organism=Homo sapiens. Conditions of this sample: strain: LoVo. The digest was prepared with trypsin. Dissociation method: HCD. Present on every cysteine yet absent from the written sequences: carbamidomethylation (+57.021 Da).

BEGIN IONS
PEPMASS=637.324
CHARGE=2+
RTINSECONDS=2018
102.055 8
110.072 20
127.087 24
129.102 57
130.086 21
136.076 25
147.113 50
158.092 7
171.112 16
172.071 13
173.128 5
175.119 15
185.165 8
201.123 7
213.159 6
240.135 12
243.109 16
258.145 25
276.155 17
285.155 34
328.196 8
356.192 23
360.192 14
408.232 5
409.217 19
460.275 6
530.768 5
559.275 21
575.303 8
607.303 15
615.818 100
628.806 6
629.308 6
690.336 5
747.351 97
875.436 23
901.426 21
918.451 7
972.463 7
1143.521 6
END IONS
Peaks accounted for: 147.11 y1 +K; 276.16 y2 +E; 460.28 y4 +AL; 575.30 y5 +D; 690.34 y6 +D; 747.35 y7 +G; 875.44 y8 +K; 530.77 y10^2 +NA; 559.28 y11^2 +G; 130.09 y1-NH3; 258.15 y2-H2O; 129.10 a1; 628.81 p-NH3^2; 172.07 GN internal; 243.11 GNA internal; 102.06 imm E; 629.31 p-NH3^2 iso1
Assignment: [Carbamyl]-IGNAKGDDALEK
Probability: 75%
Competing matches: IGNAK[Carbamyl]GDDALEK 15%; [Carbamyl]-IGANKGDDALEK 5%
From protein: Phosphoserine aminotransferase (PSAT1, Q9Y617) | Position in protein: 307-318 | Taxon: Homo sapiens | Observed mass: 1272.633 Da